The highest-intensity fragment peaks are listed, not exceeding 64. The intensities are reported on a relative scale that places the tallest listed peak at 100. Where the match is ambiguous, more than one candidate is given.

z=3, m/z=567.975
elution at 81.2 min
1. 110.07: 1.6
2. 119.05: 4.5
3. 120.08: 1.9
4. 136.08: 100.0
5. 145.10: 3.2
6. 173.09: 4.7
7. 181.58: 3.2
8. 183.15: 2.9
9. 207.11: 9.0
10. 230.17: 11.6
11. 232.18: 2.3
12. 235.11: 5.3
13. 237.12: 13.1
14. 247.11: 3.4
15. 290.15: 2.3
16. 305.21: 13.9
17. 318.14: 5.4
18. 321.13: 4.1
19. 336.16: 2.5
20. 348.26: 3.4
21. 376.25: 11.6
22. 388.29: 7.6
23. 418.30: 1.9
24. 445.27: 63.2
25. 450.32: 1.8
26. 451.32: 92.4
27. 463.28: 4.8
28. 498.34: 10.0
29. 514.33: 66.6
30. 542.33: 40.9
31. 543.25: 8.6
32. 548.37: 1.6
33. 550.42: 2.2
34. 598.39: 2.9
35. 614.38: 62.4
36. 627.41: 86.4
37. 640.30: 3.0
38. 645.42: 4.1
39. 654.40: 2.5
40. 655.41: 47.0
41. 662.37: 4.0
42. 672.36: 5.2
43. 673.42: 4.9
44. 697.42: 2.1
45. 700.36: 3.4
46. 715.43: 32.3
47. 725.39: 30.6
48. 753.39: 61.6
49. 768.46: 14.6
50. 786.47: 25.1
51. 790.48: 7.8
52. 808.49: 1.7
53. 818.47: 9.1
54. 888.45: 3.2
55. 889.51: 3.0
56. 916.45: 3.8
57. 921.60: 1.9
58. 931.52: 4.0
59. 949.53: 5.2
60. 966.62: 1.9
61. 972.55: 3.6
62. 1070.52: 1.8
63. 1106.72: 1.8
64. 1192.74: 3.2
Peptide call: (tmtpro)-AS(ph)PLYATYK(tmtpro) (almost certain)
Modifications: a TMTpro tag on the N-terminus, phosphorylation on S2 and a TMTpro tag on K9
Molecular formula: C64[13C]14H123N12[15N]4O23P
Theoretical neutral mass: 1700.9036 Da
Bond coverage: 8 of 8
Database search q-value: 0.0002
Protein: Brain-enriched guanylate kinase-associated protein (Begain, Q68EF6)
Protein positions: 472-480
Precursor neutral mass: 1700.903 Da
Order not shown by the fragments: none
Fragment matches: y1 451.32, y2 614.38, y3 715.43, y4 786.47, y5 949.53, b1 376.25, b2 543.25, b3 640.30, b4 753.39, b5 916.45, y3-H2O 697.42, y4-H2O 768.46, y5-H2O 931.52, b2-H3PO4 445.27, b3-H3PO4 542.33, b4-H3PO4 655.41, b5-H3PO4 818.47, b6-H3PO4 889.51, b7-H2O 1070.52, a1 348.26, a4 725.39, a5 888.45, int(AT-CO) 145.10, int(AT) 173.09, int(YA-CO) 207.11, int(YA) 235.11, int(YAT-H2O) 318.14, int(YAT) 336.16, Y immonium 136.08, tag ion 305.21

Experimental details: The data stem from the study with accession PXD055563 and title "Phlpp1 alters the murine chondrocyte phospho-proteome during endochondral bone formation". Sample source (organism): Mus musculus. Sample conditions: material: chondrocytes; extract: phosphopeptide enriched (Fe-NTA); fraction: 04. The digestion used trypsin. Acquisition instrument: Orbitrap Fusion Lumos.